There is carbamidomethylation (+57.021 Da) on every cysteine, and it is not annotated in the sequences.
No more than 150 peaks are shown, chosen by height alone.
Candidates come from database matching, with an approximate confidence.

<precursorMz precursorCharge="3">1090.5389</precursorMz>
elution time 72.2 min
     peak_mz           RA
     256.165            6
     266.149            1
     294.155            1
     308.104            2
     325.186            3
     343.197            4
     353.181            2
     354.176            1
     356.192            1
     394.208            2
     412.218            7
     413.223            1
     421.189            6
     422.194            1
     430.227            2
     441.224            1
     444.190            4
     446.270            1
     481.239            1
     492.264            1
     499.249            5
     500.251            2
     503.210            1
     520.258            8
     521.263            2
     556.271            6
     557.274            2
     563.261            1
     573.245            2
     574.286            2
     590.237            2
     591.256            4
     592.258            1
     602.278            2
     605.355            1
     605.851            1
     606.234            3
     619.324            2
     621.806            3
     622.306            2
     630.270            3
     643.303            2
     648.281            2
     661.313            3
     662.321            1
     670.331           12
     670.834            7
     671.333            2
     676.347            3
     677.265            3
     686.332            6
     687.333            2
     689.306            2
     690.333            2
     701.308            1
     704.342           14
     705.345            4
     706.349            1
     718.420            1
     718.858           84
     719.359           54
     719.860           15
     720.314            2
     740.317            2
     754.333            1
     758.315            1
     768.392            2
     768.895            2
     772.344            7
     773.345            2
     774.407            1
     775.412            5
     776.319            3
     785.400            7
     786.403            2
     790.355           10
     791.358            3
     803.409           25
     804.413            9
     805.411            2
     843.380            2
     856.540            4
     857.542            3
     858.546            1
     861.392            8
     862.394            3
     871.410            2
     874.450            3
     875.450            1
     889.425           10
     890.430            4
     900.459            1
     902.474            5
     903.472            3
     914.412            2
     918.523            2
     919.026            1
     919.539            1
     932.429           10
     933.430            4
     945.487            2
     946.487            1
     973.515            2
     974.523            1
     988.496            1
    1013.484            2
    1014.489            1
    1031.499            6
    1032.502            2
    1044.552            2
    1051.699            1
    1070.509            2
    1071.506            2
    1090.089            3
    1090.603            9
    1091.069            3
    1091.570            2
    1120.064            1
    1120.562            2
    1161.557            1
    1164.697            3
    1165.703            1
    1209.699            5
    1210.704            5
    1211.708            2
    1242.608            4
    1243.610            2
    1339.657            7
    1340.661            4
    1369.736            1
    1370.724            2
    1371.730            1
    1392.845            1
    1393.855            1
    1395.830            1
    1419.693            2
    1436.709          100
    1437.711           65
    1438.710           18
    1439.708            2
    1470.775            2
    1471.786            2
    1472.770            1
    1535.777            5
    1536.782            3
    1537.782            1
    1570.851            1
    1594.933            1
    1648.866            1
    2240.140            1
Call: (+43.01)-VLSSSGSEAAVPSVCFLVPPPNQEAQEAVTR
Confidence: 98%
Not ruled out: none close
Modifications: carbamylation on the N-terminus; Elemental formula: C140H225N39O49S; Calculated monoisotopic mass: 3268.6034 Da; Precursor error: -2.6 ppm; Intensity explained: 72%; Source protein: Plectin (PLEC, Q15149); Position in protein: 978-1008; Protein's organism: Homo sapiens; Neutral mass: 3268.595 Da
Labelled peaks:
* 256.165 = b2+
* 308.104 = int. CF
* 325.186 = b3-H2O+
* 343.197 = b3+
* 412.218 = b4-H2O+
* 413.223 = b4-H2O+ isotope
* 421.189 = int. CFL
* 422.194 = int. CFL isotope
* 430.227 = b4+
* 444.190 = int. PSVC
* 446.270 = y4+
* 499.249 = b5-H2O+
* 500.251 = b5-H2O+ isotope
* 520.258 = int. VCFL
* 521.263 = int. VCFL isotope
* 556.271 = b6-H2O+
* 557.274 = b6-H2O+ isotope
* 574.286 = b6+
* 591.256 = int. PSVCF
* 592.258 = int. PSVCF isotope
* 621.806 = y11++
* 622.306 = y11++ isotope
* 643.303 = b7-H2O+
* 661.313 = b7+
* 662.321 = b7+ isotope
* 670.331 = y12++
* 670.834 = y12++ isotope
* 671.333 = y12++ 2nd isotope
* 704.342 = int. PSVCFL
* 705.345 = int. PSVCFL isotope
* 706.349 = int. PSVCFL 2nd isotope
* 718.858 = y13++
* 719.359 = y13++ isotope
* 719.860 = y13++ 2nd isotope
* 768.392 = y14++
* 768.895 = y14++ isotope
* 772.344 = b8-H2O+
* 773.345 = b8-H2O+ isotope
* 774.407 = y7+
* 790.355 = b8+
* 791.358 = b8+ isotope
* 843.380 = b9-H2O+
* 861.392 = b9+
* 862.394 = b9+ isotope
* 914.412 = b10-H2O+
* 932.429 = b10+
* 933.430 = b10+ isotope
* 1013.484 = b11-H2O+
* 1014.489 = b11-H2O+ isotope
* 1031.499 = b11+
* 1032.502 = b11+ isotope
* 1120.064 = y20++
* 1120.562 = y20++ isotope
* 1242.608 = y11+
* 1243.610 = y11+ isotope
* 1339.657 = y12+
* 1340.661 = y12+ isotope
* 1419.693 = y13-NH3+
* 1436.709 = y13+
* 1437.711 = y13+ isotope
* 1438.710 = y13+ 2nd isotope
* 1439.708 = y13+ 3rd isotope
* 1535.777 = y14+
* 1536.782 = y14+ isotope
* 1537.782 = y14+ 2nd isotope
* 1648.866 = y15+

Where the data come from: Taxonomy: Homo sapiens. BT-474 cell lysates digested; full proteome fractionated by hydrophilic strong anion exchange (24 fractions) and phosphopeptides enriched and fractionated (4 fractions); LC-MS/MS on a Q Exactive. Recorded for this sample: strain: BT-474; material: cultured breast cancer cells; extract: full proteome, hydrophilic strong anion exchange fractionation; fraction: 9. Protease used: trypsin. Spectra were acquired by HCD fragmentation.